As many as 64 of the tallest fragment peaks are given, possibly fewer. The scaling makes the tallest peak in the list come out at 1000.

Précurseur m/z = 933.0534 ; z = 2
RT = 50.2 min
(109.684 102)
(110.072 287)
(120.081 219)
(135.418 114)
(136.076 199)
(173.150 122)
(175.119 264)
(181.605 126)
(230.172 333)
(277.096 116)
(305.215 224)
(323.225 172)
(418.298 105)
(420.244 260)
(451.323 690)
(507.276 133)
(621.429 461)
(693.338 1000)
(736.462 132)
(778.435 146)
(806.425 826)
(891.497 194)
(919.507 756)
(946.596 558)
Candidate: (+304.21)-DSADLLPLDGLK(+304.21)
Confidence: 99%
Not ruled out: none
Elemental formula: C71[13C]14H143N15[15N]4O26; Theoretical neutral mass: 1864.0803 Da; Mass error: +6.4 ppm; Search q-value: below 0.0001; Observed mass: 1864.092 Da
Explained peaks:
693.338 → b4
806.425 → b5
919.507 → b6
451.323 → y1
946.596 → y6
621.429 → y3
420.244 → b1
305.215 → cleaved tag
778.435 → a5
507.276 → b2
736.462 → y4

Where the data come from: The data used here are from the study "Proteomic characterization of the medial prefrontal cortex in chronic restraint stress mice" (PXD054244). Biological source: Mus musculus. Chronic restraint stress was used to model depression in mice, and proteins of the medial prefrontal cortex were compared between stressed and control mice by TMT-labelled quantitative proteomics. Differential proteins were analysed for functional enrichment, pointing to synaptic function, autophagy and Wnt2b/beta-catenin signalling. Sample details: material: medial prefrontal cortex. Proteins were cut into peptides with trypsin. Instrument of acquisition: Orbitrap Fusion Lumos.